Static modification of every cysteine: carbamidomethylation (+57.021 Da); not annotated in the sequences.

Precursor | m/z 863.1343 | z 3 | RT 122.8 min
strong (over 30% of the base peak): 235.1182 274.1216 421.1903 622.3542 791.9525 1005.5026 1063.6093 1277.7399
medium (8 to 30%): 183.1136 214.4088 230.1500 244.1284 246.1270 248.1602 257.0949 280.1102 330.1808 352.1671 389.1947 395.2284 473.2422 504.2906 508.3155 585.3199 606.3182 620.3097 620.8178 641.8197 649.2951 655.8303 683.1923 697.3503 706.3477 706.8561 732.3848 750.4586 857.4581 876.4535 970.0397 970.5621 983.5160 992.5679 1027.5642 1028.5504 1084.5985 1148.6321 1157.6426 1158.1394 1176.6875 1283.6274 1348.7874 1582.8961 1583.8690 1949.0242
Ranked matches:
- LCFLDKVEPHATIAEIKNLFTK	almost certain
Calculated monoisotopic mass: 2586.3880 Da; Precursor mass error: -2.7 ppm; Share of listed intensity explained: 75%; Backbone bonds with an ion: 17 of 21; Source protein: Very-long-chain enoyl-CoA reductase (TECR, Q9NZ01); Species: Homo sapiens; Neutral mass: 2586.381 Da; Residues the ladder does not order: L1-C2, P9-H10, E15-I16, T21-K22
Assignments: b2 at 274.12, y9 at 1063.61, b8 at 1005.50, b3 at 421.19, y14(2+) at 791.95, y11 at 1277.74, y5 at 622.35, int PH at 235.12, y20(2+) 13C at 1158.14, y12 at 1348.79, b12-H2O(2+) at 697.35, b11(2+) at 655.83, y2 at 248.16, p-NH3(3+) at 857.46, y3 at 395.23, y6 at 750.46, b12(2+) at 706.35, y10 at 1176.69, y18(2+) at 1027.56, b7 at 876.45, y8 at 992.57, y20(2+) at 1157.64, y14 at 1582.90, b5 at 649.30, a2 at 246.13, b6(2+) at 389.19, y20-H2O(2+) at 1148.63, int DK at 244.13, y17(2+) at 970.04, b17-NH3 at 1949.02, b17(2+) at 983.52, b10(2+) at 620.31, y2-H2O at 230.15, y4 at 508.32

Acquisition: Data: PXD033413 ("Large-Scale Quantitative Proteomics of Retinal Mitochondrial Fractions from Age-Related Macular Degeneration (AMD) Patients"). The biological source of the sample is Homo sapiens. Enzymatic digestion was performed using trypsin. Instrument = Orbitrap Fusion Lumos.